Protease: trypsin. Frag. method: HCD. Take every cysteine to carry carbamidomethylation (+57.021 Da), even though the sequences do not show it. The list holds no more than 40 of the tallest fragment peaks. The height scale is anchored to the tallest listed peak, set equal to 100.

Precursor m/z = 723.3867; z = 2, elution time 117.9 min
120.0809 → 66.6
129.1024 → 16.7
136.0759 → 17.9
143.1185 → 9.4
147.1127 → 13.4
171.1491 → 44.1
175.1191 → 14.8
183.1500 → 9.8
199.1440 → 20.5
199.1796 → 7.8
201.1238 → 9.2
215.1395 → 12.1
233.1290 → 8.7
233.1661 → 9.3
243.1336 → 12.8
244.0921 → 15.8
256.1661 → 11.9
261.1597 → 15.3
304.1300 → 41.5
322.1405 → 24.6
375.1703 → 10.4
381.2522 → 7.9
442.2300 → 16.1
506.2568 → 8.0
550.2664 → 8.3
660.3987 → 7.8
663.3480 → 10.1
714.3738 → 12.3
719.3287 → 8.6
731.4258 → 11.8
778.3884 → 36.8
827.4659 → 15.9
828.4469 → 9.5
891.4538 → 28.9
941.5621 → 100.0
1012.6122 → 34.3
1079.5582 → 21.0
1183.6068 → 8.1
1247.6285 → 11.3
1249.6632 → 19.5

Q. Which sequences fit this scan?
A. VVNEIIDILM(ox)DR, 0.99

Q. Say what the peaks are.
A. y(1) = 175.12; y(4) = 550.27; y(5) = 663.35; y(7) = 891.45; y(10) = 1247.63; b(2) = 199.14; b(4) = 442.23; y(6)-CH4SO = 714.37; y(7)-CH4SO = 827.47; a(2) = 171.15

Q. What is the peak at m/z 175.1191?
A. m/z 175.1191 is assigned as y(1), that is, the last residue (R), charge 1+.

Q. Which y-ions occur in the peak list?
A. y1, y4, y5, y7 and y10.